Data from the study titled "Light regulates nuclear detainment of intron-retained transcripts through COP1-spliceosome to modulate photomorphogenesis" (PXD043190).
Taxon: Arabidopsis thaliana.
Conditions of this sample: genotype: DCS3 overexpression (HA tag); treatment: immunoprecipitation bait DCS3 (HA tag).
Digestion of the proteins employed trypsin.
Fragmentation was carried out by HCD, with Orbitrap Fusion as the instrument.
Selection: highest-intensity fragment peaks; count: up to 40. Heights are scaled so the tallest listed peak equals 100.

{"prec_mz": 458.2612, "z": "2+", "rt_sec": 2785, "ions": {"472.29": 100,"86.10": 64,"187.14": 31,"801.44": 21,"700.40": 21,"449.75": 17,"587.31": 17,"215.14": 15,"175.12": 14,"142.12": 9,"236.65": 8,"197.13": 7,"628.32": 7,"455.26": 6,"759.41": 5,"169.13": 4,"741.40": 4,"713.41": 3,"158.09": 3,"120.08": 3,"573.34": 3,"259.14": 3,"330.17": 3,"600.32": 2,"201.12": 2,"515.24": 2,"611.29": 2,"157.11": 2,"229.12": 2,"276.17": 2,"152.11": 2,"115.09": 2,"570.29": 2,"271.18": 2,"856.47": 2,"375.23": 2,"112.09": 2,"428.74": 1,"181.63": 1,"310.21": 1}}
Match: RWDGLLR (prob. 98%)
PTMs: none
Chemical formula: C41H66N14O10
Backbone bonds with an ion: 5 of 6
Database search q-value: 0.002
Precursor neutral mass: 914.508 Da
Residues the ladder does not order: D3-G4
Peak labels:
86.10  immonium L/I
112.09  immonium R-NH3
157.11  y1-H2O
158.09  y1-NH3
175.12  y1
271.18  y2-NH3
449.75  prec-NH3^2
515.24  b4
573.34  y5
600.32  a5
611.29  b5-NH3
628.32  b5
713.41  a6
741.40  b6
759.41  y6